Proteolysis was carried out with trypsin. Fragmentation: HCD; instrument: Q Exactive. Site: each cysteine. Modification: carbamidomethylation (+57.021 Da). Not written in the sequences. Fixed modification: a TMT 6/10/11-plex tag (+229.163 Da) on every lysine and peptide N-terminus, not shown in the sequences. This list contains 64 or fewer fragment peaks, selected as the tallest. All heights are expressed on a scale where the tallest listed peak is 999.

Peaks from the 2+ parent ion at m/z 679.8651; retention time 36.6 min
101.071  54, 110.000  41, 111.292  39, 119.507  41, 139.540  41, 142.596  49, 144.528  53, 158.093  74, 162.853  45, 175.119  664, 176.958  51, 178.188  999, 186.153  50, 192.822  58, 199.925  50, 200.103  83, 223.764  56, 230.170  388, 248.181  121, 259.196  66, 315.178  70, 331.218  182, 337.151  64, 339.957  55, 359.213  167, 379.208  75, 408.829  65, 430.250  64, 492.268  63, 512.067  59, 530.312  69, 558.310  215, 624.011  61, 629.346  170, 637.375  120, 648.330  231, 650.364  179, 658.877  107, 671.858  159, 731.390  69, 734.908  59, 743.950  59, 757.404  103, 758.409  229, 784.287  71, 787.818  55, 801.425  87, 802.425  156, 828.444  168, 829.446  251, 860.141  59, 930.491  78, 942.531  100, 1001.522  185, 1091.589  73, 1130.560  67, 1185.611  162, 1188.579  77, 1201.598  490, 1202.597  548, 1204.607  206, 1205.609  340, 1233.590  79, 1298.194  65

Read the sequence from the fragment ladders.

Charge 2+ and m/z 679.8651 put the neutral mass of the precursor at 1357.716 Da.

Starting from a proton (1.007), the b series reads from the N-terminus:
b1 359.213: +358.206 = E with the terminal +229.16
b2 430.250: +71.037 = A
b3 558.310: +128.060 = Q
b4 629.346: +71.036 = A
b5 757.404: +128.058 = Q
b6 828.444: +71.040 = A
Last b -> MH+ - H2O (whole peptide): 512.27 = an unresolved gap

Putting the steps together: EAQAQA<gap 512.27>. This is not a full sequence.

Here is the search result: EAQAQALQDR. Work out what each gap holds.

Gap 512.27 -> LQDR (512.271)
Its calculated mass is 1357.715 Da, and the precursor gives 1357.716.

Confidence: almost certain
Ion assignments: [(101.071, "imm Q"), (158.093, "y1-NH3"), (175.119, "y1"), (230.170, "intact tag"), (331.218, "a1"), (359.213, "b1"), (430.250, "b2"), (530.312, "a3"), (558.310, "b3"), (629.346, "b4"), (757.404, "b5"), (801.425, "y7"), (828.444, "b6")]